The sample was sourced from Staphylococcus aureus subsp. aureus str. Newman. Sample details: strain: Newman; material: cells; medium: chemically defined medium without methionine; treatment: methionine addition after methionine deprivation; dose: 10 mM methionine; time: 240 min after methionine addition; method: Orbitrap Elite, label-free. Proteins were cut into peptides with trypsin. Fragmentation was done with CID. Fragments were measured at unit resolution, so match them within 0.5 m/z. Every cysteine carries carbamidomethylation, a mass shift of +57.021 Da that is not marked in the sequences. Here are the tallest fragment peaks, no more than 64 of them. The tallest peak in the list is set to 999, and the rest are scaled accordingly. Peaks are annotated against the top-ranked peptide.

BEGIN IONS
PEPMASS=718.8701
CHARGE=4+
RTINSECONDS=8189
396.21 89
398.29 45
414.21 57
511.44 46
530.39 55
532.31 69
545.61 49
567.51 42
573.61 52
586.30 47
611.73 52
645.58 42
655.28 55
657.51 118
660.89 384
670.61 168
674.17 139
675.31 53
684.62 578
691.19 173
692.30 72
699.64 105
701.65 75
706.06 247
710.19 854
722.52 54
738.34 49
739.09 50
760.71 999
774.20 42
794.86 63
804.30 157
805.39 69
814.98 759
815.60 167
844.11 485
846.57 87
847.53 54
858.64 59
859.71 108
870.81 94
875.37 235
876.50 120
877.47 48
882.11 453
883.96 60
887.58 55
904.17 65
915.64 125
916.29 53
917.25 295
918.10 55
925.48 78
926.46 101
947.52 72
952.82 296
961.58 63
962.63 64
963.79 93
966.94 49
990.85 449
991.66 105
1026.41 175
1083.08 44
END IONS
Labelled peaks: 586.30 (y5) | 846.57 (y7 +FL) | 961.58 (y8 +D) | 674.17 (y11 2+ +KEK) | 859.71 (y14 2+ +ELE) | 917.25 (y15 2+ +D) | 990.85 (y16 2+ +F) | 660.89 (y16 3+) | 1026.41 (y17 2+ +A) | 684.62 (y17 3+) | 760.71 (y19 3+ +DL) | 814.98 (y20 3+ +Y) | 844.11 (y21 3+ +S) | 882.11 (y22 3+ +N) | 915.64 (y23 3+ +T) | 414.21 (b4-NH3) | 691.19 (b6-H2O) | 804.30 (b7-H2O) | 875.37 (b8-H2O) | 699.64 (y6 or b12 2+) | 847.53 (y7 isotope) | 876.50 (b8-H2O isotope)
Interpretation: QTNSYDLAFDELEKEKDFLQVIVK - near certain, 99%
Elemental formula: C130H202N30O43 | Calculated monoisotopic mass: 2871.4542 Da | Intensity explained: 60% | Cleavages seen: 13 of 23 | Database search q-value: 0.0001